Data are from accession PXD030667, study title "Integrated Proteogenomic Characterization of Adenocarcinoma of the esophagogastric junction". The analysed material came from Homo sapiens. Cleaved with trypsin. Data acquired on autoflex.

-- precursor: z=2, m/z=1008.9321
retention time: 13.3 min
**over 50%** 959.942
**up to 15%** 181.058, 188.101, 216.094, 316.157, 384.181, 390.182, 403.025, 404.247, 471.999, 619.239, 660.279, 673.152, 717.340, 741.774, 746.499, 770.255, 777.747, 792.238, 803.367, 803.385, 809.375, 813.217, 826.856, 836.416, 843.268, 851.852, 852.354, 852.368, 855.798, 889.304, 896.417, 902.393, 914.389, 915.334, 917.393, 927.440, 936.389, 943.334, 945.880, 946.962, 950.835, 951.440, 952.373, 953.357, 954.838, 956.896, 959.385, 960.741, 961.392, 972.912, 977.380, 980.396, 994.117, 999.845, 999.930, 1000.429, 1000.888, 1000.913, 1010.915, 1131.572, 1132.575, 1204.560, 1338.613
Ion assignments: 404.25 y3 +KEK, 914.39 y7, 851.85 y14++, 216.09 b2 +SQ, 660.28 b6, 717.34 y6-H3PO4, 956.90 y16-NH3++, 384.18 b4-H2O, 188.10 a2, 959.94 prec-H3PO4++, 999.93 prec-H2O++, 852.35 y14++ isotope
Assignment: SQVSEEEGKEVES[+79.9663]DKEK
Probability: 90%
Runners-up: none close
Molecular formula: C78H130N21O39P
Calculated monoisotopic mass: 2015.8572 Da
Share of listed intensity explained: 41%
Bonds covered: 5 of 16
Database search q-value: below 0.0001
Protein match: Protein 4.1 (EPB41, P11171)
Location: 92-108
Stretches of unproven order: S1-Q2, S4-E6, E7-E10, V11-D14, K15-K17